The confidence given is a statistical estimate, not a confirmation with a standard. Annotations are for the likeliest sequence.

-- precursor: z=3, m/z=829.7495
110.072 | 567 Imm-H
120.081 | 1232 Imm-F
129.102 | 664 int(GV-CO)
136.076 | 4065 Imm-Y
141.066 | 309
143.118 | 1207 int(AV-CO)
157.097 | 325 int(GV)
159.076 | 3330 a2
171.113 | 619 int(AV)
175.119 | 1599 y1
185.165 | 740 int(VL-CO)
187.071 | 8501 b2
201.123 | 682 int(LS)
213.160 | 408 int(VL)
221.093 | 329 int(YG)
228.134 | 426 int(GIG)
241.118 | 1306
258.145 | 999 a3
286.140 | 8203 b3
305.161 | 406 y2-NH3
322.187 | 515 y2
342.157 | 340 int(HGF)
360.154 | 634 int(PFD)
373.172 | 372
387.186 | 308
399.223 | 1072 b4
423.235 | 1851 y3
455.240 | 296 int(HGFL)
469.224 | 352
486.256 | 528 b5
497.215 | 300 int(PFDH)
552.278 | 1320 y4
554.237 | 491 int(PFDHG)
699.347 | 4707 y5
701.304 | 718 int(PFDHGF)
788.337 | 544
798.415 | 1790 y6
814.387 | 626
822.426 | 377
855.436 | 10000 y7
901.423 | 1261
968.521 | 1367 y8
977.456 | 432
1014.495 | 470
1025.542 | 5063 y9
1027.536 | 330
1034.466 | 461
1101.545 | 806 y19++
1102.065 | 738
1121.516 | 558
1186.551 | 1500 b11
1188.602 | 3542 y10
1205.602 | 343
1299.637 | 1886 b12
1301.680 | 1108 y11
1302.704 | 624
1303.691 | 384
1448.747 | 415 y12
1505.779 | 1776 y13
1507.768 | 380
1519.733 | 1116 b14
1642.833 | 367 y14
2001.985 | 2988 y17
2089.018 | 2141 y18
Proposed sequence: DAVLSPFDHGFLYGIGVFETFR, 99%
Mods: none
Explained intensity: 89%
Bonds covered: 18 of 21
Organism: Bacillus subtilis
Order not fixed by the main ion series: D1-A2, P6-D8

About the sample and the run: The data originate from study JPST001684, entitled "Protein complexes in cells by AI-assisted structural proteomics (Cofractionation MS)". The sample under study is from Bacillus subtilis subsp. subtilis str. 168. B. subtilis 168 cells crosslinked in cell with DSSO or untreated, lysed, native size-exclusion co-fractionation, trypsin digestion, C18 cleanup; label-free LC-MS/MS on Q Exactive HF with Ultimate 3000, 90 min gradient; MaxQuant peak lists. The protein sample was treated with trypsin for digestion.